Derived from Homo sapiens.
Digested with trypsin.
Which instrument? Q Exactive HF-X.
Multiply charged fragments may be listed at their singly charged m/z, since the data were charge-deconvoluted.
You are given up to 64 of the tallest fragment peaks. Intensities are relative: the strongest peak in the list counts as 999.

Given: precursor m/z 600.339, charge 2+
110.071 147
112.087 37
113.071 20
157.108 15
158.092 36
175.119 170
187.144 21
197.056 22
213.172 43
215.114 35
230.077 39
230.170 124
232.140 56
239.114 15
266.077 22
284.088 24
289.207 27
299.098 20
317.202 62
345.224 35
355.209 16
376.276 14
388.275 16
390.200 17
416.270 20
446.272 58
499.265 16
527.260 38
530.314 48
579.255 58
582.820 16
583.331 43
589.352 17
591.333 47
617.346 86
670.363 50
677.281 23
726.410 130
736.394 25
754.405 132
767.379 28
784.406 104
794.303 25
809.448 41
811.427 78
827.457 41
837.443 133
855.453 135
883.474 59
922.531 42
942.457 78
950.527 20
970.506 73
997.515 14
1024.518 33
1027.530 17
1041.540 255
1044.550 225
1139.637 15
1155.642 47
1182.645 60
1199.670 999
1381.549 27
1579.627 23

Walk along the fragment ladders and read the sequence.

The neutral mass is 1198.663 Da for the 2+ precursor at m/z 600.339.

y series, C-terminal end first, starting from the mass of water plus a proton (19.018):
y1 175.119: +156.101 = R
y2 232.140: +57.021 = G
y3 345.224: +113.084 = L/I
y4 446.272: +101.048 = T
y5 583.331: +137.059 = H
y6 670.363: +87.032 = S
y7 784.406: +114.043 = N
y8 883.474: +99.068 = V
What remains between the final y ion and the whole peptide (MH+)? 316.20 = S with the terminal +229.16

b ladder, read from the N-terminal end, beginning with a proton (1.007):
b1 317.202: +316.195 = S with the terminal +229.16
b2 416.270: +99.068 = V
b3 530.314: +114.044 = N
b4 617.346: +87.032 = S
b5 754.405: +137.059 = H
b6 855.453: +101.048 = T
The whole peptide (MH+ - H2O) lies 326.21 above the last b ion, matching an unresolved gap

This spectrum was matched to [TMT6plex]-SVNSHTIGR, which has a computed mass of 1198.662 Da. Telling L from I takes more than these masses.

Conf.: near certain
Ion assignments:
  110.071 immonium H
  112.087 immonium R-NH3
  157.108 y(1)-H2O
  158.092 y(1)-NH3
  175.119 y(1)
  215.114 y(2)-NH3
  230.170 whole tag
  232.140 y(2)
  289.207 a(1)
  317.202 b(1)
  345.224 y(3)
  388.275 a(2)
  416.270 b(2)
  446.272 y(4)
  530.314 b(3)
  583.331 y(5)
  589.352 a(4)
  591.333 prec-H2O²⁺
  617.346 b(4)
  670.363 y(6)
  726.410 a(5)
  736.394 b(5)-H2O
  754.405 b(5)
  767.379 y(7)-NH3
  784.406 y(7)
  827.457 a(6)
  837.443 b(6)-H2O
  855.453 b(6)
  883.474 y(8)
  950.527 b(7)-H2O
  1199.670 prec